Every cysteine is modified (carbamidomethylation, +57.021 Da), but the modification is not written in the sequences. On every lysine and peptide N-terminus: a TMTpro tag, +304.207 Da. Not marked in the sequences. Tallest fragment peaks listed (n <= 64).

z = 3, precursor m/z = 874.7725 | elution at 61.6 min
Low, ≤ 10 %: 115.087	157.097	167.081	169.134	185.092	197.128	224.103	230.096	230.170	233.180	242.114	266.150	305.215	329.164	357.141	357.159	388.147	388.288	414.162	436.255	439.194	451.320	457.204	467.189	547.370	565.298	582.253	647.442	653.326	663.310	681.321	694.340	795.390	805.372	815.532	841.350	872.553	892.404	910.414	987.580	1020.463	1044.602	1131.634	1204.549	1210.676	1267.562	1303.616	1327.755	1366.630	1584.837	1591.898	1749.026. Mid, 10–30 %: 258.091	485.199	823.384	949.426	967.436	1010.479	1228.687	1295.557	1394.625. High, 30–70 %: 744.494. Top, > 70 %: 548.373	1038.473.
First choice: MEEESGAPCVPSGN[+0.9840]GAPVPK
Estimated confidence: 99%
Calculated monoisotopic mass: 2621.2962 Da
Precursor mass error: -0.2 ppm
Matched intensity: 88%
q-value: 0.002
From protein: Heterogeneous nuclear ribonucleoprotein M (Hnrnpm, Q62826)
Residues: 18-37
Order not shown by the fragments: P8-C9
Peaks accounted for: 451.32 = y1 | 548.37 = y2 | 647.44 = y3 | 744.49 = y4 | 815.53 = y5 | 872.55 = y6 | 987.58 = y7 | 1044.60 = y8 | 1131.63 = y9 | 1228.69 = y10 | 1327.76 = y11 | 1584.84 = y13 | 436.26 = b1 | 565.30 = b2 | 694.34 = b3 | 823.38 = b4 | 910.41 = b5 | 967.44 = b6 | 1038.47 = b7 | 1295.56 = b9 | 1394.63 = b10 | 1210.68 = y10-H2O | 805.37 = b4-H2O | 892.40 = b5-H2O | 949.43 = b6-H2O | 1020.46 = b7-H2O | 795.39 = a4 | 1010.48 = a7 | 1267.56 = a9 | 1366.63 = a10 | 157.10 = PS-CO internal | 167.08 = PS-H2O internal | 169.13 = VP-CO internal | 185.09 = PS internal | 197.13 = VP internal | 224.10 = PSG-H2O internal | 230.10 = PC-CO internal | 242.11 = PSG internal | 258.09 = PC internal | 357.14 = PSGN[+0.9840] internal | 357.16 = PCV internal | 414.16 = PSGN[+0.9840]G internal | 485.20 = PSGN[+0.9840]GA internal | 305.22 = cleaved tag

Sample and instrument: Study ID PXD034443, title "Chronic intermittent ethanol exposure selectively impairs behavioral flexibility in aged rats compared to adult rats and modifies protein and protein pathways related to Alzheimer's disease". Source organism: Rattus norvegicus. Experimental condition: material: hippocampus; time: aged (70 weeks old at start); tmt mix: ethanol gavage and water gavage rats; fraction: 13. For digestion, trypsin was used. Data acquired on Q Exactive HF.